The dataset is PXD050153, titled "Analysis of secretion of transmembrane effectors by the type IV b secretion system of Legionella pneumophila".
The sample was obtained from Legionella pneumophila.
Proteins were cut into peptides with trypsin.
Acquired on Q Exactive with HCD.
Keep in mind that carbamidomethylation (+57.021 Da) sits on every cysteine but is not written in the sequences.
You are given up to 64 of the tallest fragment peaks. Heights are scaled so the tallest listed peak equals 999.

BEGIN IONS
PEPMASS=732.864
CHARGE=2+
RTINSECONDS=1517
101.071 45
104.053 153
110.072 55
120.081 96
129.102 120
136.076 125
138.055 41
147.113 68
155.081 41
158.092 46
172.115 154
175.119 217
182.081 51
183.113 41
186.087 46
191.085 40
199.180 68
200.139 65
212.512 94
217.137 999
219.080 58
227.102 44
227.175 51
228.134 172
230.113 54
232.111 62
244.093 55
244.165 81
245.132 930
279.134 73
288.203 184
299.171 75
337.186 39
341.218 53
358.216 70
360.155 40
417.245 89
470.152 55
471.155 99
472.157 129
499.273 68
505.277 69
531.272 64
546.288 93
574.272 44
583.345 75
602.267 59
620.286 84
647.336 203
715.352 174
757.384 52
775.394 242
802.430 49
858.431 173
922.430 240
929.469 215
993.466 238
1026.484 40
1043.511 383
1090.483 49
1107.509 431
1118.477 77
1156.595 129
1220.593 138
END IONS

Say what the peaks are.
175.119 y1; 288.203 y2; 417.245 y3; 546.288 y4; 647.336 y5; 775.394 y6; 922.430 y7; 993.466 y8; 1107.509 y9; 1220.593 y10; 245.132 b2; 358.216 b3; 158.092 y1-NH3; 757.384 y6-H2O; 858.431 y7-CH4SO; 929.469 y8-CH4SO; 1043.511 y9-CH4SO; 1090.483 y9-NH3; 1156.595 y10-CH4SO; 217.137 a2; 186.087 int(NA); 191.085 int(AM(+15.99)-CO); 199.180 int(LI-CO); 200.139 int(IN-CO); 219.080 int(AM(+15.99)); 227.175 int(LI); 228.134 int(IN); 230.113 int(QT); 299.171 int(INA); 341.218 int(LIN); 101.071 immonium Q; 104.053 immonium M

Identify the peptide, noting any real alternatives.
MLINAM(+15.99)QTEEIR
Confidence in the match: 0.99

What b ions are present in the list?
b2 and b3.